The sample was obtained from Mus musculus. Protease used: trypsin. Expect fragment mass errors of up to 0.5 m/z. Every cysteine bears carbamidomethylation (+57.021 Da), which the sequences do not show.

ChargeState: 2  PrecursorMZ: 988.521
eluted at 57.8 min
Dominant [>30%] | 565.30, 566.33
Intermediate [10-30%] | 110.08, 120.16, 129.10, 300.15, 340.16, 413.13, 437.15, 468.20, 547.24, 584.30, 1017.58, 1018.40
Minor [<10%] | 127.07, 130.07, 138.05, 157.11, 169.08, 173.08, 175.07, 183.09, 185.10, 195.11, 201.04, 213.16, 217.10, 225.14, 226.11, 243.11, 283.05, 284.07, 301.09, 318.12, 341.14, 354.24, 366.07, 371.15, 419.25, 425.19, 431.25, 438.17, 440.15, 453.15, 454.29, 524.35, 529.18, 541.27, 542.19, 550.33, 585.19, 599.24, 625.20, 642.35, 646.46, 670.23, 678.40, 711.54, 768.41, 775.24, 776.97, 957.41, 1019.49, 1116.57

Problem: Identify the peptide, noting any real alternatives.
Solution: ETSLEGATAVPLEIPPSHK
Probability correct: 0.99
Close rivals: none found

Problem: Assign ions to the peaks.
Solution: 565.30 is y5, 566.33 is y5 iso1, 547.24 is y5-H2O, 1017.58 is y9, 129.10 is y1-H2O, 1018.40 is y9 iso1, 300.15 is b3-H2O, 468.20 is y4, 413.13 is b4-H2O, 110.08 is immonium H, 213.16 is b2-H2O, 678.40 is y6, 542.19 is b5-H2O, 318.12 is b3, 371.15 is y3, 431.25 is b4, 354.24 is y3-NH3, 599.24 is b6-H2O, 1116.57 is y10, 670.23 is b7-H2O

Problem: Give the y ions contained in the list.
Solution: y3, y4, y5, y6, y9 and y10.

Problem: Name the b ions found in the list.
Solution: b3 and b4.

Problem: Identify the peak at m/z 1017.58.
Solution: m/z 1017.58, ion y9, the last 9 residues (PLEIPPSHK), charge 1+.

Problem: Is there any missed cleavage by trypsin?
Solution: It has none.